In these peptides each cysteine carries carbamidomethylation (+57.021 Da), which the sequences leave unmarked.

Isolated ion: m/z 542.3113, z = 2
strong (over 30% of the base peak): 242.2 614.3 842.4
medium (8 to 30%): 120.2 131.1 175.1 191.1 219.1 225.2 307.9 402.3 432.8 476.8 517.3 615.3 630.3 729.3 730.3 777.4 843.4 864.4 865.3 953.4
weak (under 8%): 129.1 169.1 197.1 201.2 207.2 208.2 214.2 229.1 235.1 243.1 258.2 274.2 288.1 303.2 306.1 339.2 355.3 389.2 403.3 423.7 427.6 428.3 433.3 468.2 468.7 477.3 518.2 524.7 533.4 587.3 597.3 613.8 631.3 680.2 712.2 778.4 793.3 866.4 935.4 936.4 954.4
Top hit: QILDPAARVT (0.99)
Modifications: none | Chemical formula: C47H82N14O15 | Monoisotopic mass: 1082.6084 Da | Precursor mass error: -0.3 ppm | Matched intensity: 58% | Bonds covered: 6 of 9 | Observed mass: 1082.608 Da | Order not shown by the fragments: Q1-I2, A6-R8
Assignments: y1 120.2, a2 214.2, y2 219.1, b2-NH3 225.2, b2 242.2, y6^2 307.9, b3 355.3, y4-H2O 428.3, y5 517.3, y5 isotope 518.2, prec-H2O^2 533.4, y6-NH3 597.3, y6 614.3, y6 isotope 615.3, y7-NH3 712.2, y7 729.3, y7 isotope 730.3, y8 842.4, y8 isotope 843.4

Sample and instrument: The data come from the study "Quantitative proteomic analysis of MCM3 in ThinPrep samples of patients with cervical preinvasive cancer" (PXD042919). Sample origin: Homo sapiens. Sample conditions: material: cervical cytology cells (ThinPrep liquid-based sample); method: Orbitrap Fusion Lumos, DDA. Protease used: trypsin. The fragment scans are low resolution (about ±0.5 m/z).